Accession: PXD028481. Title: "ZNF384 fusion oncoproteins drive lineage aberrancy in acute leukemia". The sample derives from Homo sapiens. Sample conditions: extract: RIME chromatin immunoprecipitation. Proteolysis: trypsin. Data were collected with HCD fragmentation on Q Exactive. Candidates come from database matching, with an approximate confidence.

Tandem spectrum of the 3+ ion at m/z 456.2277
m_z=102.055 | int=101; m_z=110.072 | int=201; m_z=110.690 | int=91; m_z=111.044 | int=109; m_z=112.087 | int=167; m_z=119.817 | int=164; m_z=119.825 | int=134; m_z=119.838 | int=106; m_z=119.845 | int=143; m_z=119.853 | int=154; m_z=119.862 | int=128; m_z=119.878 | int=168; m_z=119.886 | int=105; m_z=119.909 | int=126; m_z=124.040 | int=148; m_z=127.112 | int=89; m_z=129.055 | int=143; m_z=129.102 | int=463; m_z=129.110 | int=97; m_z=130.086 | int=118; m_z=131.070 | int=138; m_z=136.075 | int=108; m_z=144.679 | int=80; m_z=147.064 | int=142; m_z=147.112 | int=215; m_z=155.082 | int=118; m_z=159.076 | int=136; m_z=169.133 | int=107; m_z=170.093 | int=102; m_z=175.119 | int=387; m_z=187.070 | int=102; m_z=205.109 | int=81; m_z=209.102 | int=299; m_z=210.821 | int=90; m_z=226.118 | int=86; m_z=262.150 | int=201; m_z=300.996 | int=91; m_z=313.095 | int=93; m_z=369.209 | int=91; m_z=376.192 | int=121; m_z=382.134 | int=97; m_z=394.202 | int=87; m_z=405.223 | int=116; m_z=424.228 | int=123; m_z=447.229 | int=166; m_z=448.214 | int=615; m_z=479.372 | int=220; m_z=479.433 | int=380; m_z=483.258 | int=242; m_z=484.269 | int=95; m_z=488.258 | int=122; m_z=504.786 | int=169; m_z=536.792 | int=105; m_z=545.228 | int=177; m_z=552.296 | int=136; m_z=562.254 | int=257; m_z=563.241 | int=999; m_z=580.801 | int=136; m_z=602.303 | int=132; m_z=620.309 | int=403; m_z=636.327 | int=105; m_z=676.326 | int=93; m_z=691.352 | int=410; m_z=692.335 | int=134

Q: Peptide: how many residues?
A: 13 residues.

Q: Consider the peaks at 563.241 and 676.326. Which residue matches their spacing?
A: The gap amounts to 113.085; the matching residue is leucine or isoleucine (L/I) at residue mass 113.084.

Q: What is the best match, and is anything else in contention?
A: {"AHPVTNAIDGSER": "firm, 99%"}

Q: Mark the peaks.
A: 175.119 [y1] | 448.214 [y4] | 563.241 [y5] | 676.326 [y6] | 209.102 [b2] | 405.223 [b4] | 620.309 [b6] | 691.352 [b7] | 545.228 [y5-18] | 488.258 [b5-18] | 602.303 [b6-18] | 483.258 [internal PVTNA] | 102.055 [imm. E] | 110.072 [imm. H] | 112.087 [imm. R-17]

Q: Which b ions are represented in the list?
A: b2, b4, b6 and b7.

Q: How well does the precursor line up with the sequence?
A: Calculated m/z 456.2285 implies an error of -1.8 ppm.

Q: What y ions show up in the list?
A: y1, y4, y5 and y6.

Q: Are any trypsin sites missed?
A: Zero.